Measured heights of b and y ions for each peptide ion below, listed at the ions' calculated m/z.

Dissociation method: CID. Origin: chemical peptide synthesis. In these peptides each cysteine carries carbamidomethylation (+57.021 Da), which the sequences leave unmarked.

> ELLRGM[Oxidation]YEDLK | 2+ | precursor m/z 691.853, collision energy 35
```
1) 243.134 -- 3 [b2]
2) 260.197 -- 41 [y2]
3) 334.169 -- 1 [y5++]
4) 356.218 -- 1 [b3]
5) 375.224 -- 8 [y3]
6) 407.686 -- 2 [y6++]
7) 436.197 -- 1 [y7++]
8) 440.223 -- 1 [b7++]
9) 504.266 -- 2 [y4]
10) 512.319 -- 5 [b4]
11) 514.247 -- 1 [y8++]
12) 562.258 -- 4 [b9++]
13) 569.341 -- 1 [b5]
14) 570.790 -- 2 [y9++]
15) 627.332 -- 20 [y10++]
16) 667.330 -- 6 [y5]
17) 716.376 -- 4 [b6]
18) 814.365 -- 1 [y6]
19) 871.387 -- 6 [y7]
20) 879.439 -- 3 [b7]
21) 1008.482 -- 12 [b8]
22) 1027.488 -- 1 [y8]
23) 1123.509 -- 100 [b9]
24) 1140.572 -- 1 [y9]
25) 1236.593 -- 26 [b10]
26) 1253.656 -- 1 [y10]
```

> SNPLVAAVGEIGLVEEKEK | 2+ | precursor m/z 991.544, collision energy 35
```
1) 299.135 -- 1 [b3]
2) 404.250 -- 2 [y3]
3) 412.219 -- 6 [b4]
4) 511.287 -- 5 [b5]
5) 533.293 -- 5 [y4]
6) 582.325 -- 5 [b6]
7) 587.322 -- 1 [y10++]
8) 653.362 -- 12 [b7]
9) 662.336 -- 10 [y5]
10) 665.367 -- 3 [y12++]
11) 736.404 -- 6 [y14++]
12) 752.430 -- 16 [b8]
13) 761.404 -- 14 [y6]
14) 785.938 -- 7 [y15++]
15) 809.452 -- 10 [b9]
16) 842.480 -- 2 [y16++]
17) 853.970 -- 4 [b17++]
18) 874.488 -- 12 [y7]
19) 891.006 -- 59 [y17++]
20) 918.491 -- 8 [b18++]
21) 931.509 -- 48 [y8]
22) 938.494 -- 20 [b10]
23) 1044.594 -- 21 [y9]
24) 1051.578 -- 10 [b11]
25) 1108.600 -- 6 [b12]
26) 1173.636 -- 15 [y10]
27) 1221.684 -- 10 [b13]
28) 1230.658 -- 100 [y11]
29) 1320.752 -- 6 [b14]
30) 1329.726 -- 38 [y12]
31) 1400.763 -- 39 [y13]
32) 1449.795 -- 4 [b15]
33) 1471.800 -- 51 [y14]
34) 1570.869 -- 11 [y15]
35) 1578.837 -- 3 [b16]
36) 1683.953 -- 1 [y16]
37) 1706.932 -- 1 [b17]
38) 1781.005 -- 1 [y17]
39) 1835.975 -- 4 [b18]
```

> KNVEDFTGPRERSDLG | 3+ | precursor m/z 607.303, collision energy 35
```
1) 189.123 -- 1 [y2]
2) 236.132 -- 1 [b4++]
3) 243.145 -- 1 [b2]
4) 274.145 -- 1 [y5++]
5) 293.645 -- 1 [b5++]
6) 304.150 -- 1 [y3]
7) 342.214 -- 1 [b3]
8) 367.179 -- 1 [b6++]
9) 391.182 -- 1 [y4]
10) 417.703 -- 1 [b7++]
11) 446.214 -- 1 [b8++]
12) 465.244 -- 1 [y8++]
13) 471.256 -- 1 [b4]
14) 493.754 -- 1 [y9++]
15) 494.740 -- 1 [b9++]
16) 547.283 -- 1 [y5]
17) 586.283 -- 5 [b5]
18) 617.812 -- 17 [y11++]
19) 637.312 -- 1 [b11++]
20) 675.326 -- 10 [y12++]
21) 676.326 -- 2 [y6]
22) 715.363 -- 1 [b12++]
23) 733.352 -- 1 [b6]
24) 739.847 -- 20 [y13++]
25) 789.381 -- 39 [y14++]
26) 816.392 -- 1 [b14++]
27) 832.427 -- 1 [y7]
28) 834.399 -- 1 [b7]
29) 846.403 -- 100 [y15++]
30) 891.421 -- 1 [b8]
31) 929.480 -- 1 [y8]
32) 986.501 -- 1 [y9]
33) 988.473 -- 1 [b9]
34) 1144.575 -- 1 [b10]
35) 1273.617 -- 1 [b11]
36) 1516.750 -- 1 [b13]
```

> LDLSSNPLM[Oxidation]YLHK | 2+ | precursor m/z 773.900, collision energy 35
```
1) 229.118 -- 1 [b2]
2) 284.172 -- 7 [y2]
3) 342.202 -- 3 [b3]
4) 397.256 -- 5 [y3]
5) 410.723 -- 1 [y6++]
6) 429.234 -- 4 [b4]
7) 459.249 -- 4 [y7++]
8) 516.266 -- 7 [b5]
9) 516.271 -- 7 [y8++]
10) 559.787 -- 7 [y9++]
11) 560.319 -- 23 [y4]
12) 603.303 -- 30 [y10++]
13) 630.309 -- 13 [b6]
14) 659.845 -- 93 [y11++]
15) 700.848 -- 4 [b12++]
16) 707.354 -- 13 [y5]
17) 717.358 -- 13 [y12++]
18) 727.362 -- 2 [b7]
19) 820.439 -- 5 [y6]
20) 840.446 -- 3 [b8]
21) 917.491 -- 100 [y7]
22) 987.482 -- 6 [b9]
23) 1031.534 -- 31 [y8]
24) 1118.566 -- 28 [y9]
25) 1150.545 -- 4 [b10]
26) 1205.598 -- 17 [y10]
27) 1263.629 -- 7 [b11]
28) 1318.682 -- 2 [y11]
29) 1400.688 -- 10 [b12]
30) 1433.709 -- 1 [y12]
```

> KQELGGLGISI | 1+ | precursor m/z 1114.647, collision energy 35
```
1) 332.218 -- 1 [y3]
2) 386.203 -- 1 [b3]
3) 389.239 -- 1 [y4]
4) 499.287 -- 6 [b4]
5) 502.324 -- 1 [y5]
6) 556.309 -- 5 [b5]
7) 559.345 -- 1 [y6]
8) 613.330 -- 6 [b6]
9) 616.366 -- 2 [y7]
10) 726.414 -- 31 [b7]
11) 729.451 -- 5 [y8]
12) 783.436 -- 14 [b8]
13) 858.493 -- 3 [y9]
14) 896.520 -- 100 [b9]
15) 983.552 -- 35 [b10]
16) 986.552 -- 6 [y10]
```

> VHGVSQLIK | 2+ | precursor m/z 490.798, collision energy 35
```
1) 147.113 -- 1 [y1]
2) 197.116 -- 1 [b4++]
3) 237.135 -- 42 [b2]
4) 260.197 -- 1 [y2]
5) 294.156 -- 4 [b3]
6) 304.661 -- 1 [b6++]
7) 344.224 -- 1 [y6++]
8) 361.203 -- 1 [b7++]
9) 373.281 -- 1 [y3]
10) 393.224 -- 3 [b4]
11) 417.745 -- 1 [b8++]
12) 441.264 -- 66 [y8++]
13) 480.257 -- 1 [b5]
14) 501.340 -- 1 [y4]
15) 588.372 -- 8 [y5]
16) 608.315 -- 1 [b6]
17) 687.440 -- 5 [y6]
18) 721.399 -- 5 [b7]
19) 744.461 -- 100 [y7]
20) 834.483 -- 8 [b8]
21) 881.520 -- 1 [y8]
```

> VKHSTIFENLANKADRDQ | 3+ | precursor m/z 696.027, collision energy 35
```
1) 228.171 -- 3 [b2]
2) 262.103 -- 1 [y2]
3) 267.119 -- 1 [y4++]
4) 277.158 -- 1 [b5++]
5) 365.230 -- 1 [b3]
6) 366.685 -- 1 [y6++]
7) 407.235 -- 1 [b7++]
8) 418.204 -- 3 [y3]
9) 423.707 -- 1 [y7++]
10) 452.262 -- 1 [b4]
11) 459.225 -- 1 [y8++]
12) 471.756 -- 1 [b8++]
13) 515.767 -- 1 [y9++]
14) 528.777 -- 1 [b9++]
15) 533.231 -- 3 [y4]
16) 553.309 -- 1 [b5]
17) 572.789 -- 3 [y10++]
18) 585.319 -- 1 [b10++]
19) 604.269 -- 7 [y5]
20) 620.838 -- 56 [b11++]
21) 637.310 -- 1 [y11++]
22) 666.393 -- 2 [b6]
23) 677.859 -- 4 [b12++]
24) 710.844 -- 4 [y12++]
25) 732.363 -- 2 [y6]
26) 741.907 -- 1 [b13++]
27) 767.386 -- 5 [y13++]
28) 777.425 -- 1 [b14++]
29) 813.462 -- 1 [b7]
30) 817.910 -- 11 [y14++]
31) 834.939 -- 3 [b15++]
32) 846.406 -- 4 [y7]
33) 861.426 -- 37 [y15++]
34) 912.989 -- 2 [b16++]
35) 917.444 -- 3 [y8]
36) 929.956 -- 100 [y16++]
37) 942.504 -- 2 [b8]
38) 970.503 -- 3 [b17++]
39) 994.003 -- 1 [y17++]
40) 1030.528 -- 1 [y9]
41) 1056.547 -- 1 [b9]
42) 1144.571 -- 1 [y10]
43) 1169.631 -- 1 [b10]
44) 1240.668 -- 1 [b11]
45) 1273.613 -- 1 [y11]
46) 1354.711 -- 1 [b12]
47) 1420.682 -- 1 [y12]
48) 1533.766 -- 1 [y13]
49) 1634.813 -- 1 [y14]
50) 1721.845 -- 1 [y15]
```

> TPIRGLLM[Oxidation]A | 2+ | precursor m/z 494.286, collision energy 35
```
1) 199.108 -- 3 [b2]
2) 234.650 -- 1 [b4++]
3) 237.090 -- 31 [y2]
4) 312.192 -- 4 [b3]
5) 319.703 -- 1 [b6++]
6) 350.174 -- 22 [y3]
7) 376.245 -- 5 [b7++]
8) 395.236 -- 6 [y7++]
9) 443.763 -- 29 [y8++]
10) 449.763 -- 100 [b8++]
11) 463.258 -- 3 [y4]
12) 468.293 -- 13 [b4]
13) 520.280 -- 5 [y5]
14) 525.314 -- 1 [b5]
15) 638.398 -- 30 [b6]
16) 676.381 -- 10 [y6]
17) 751.482 -- 68 [b7]
18) 789.465 -- 10 [y7]
19) 886.518 -- 2 [y8]
20) 898.518 -- 1 [b8]
```